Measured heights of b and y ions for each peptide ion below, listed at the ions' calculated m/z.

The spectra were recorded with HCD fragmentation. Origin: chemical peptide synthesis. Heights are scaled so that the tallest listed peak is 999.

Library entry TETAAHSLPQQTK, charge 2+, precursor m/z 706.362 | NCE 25
147.113	100	y(1)
231.098	175	b(2)
248.160	250	y(2)
332.145	112	b(3)
376.219	100	y(3)
403.182	100	b(4)
469.756	237	y(8)^2
474.219	162	b(5)
504.278	37	y(4)
505.275	137	y(9)^2
518.757	25	b(10)^2
540.793	175	y(10)^2
582.786	37	b(11)^2
591.317	799	y(11)^2
601.330	999	y(5)
611.278	387	b(6)
633.310	75	b(12)^2
655.839	62	y(12)^2
698.310	225	b(7)
714.414	237	y(6)
801.446	599	y(7)
811.394	549	b(8)
908.447	12	b(9)
938.505	562	y(8)
1009.543	212	y(9)
1036.506	112	b(10)
1080.580	75	y(10)
1164.564	125	b(11)
1181.627	87	y(11)
1265.612	50	b(12)

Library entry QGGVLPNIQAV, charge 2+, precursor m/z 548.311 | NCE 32
118.086	360	y(1)
189.123	370	y(2)
243.109	170	b(3)
317.182	110	y(3)
342.177	290	b(4)
455.261	470	b(5)
641.362	290	y(6)
666.357	999	b(7)
779.441	170	b(8)
853.514	140	y(8)

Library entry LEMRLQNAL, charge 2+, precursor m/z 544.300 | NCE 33
132.102	509	y(1)
203.139	310	y(2)
243.134	629	b(2)
317.182	50	y(3)
386.213	150	b(6)^2
443.234	300	b(7)^2
445.241	20	y(4)
478.753	150	b(8)^2
530.276	310	b(4)
771.418	879	b(6)
845.466	939	y(7)
885.461	999	b(7)
956.498	410	b(8)
974.509	420	y(8)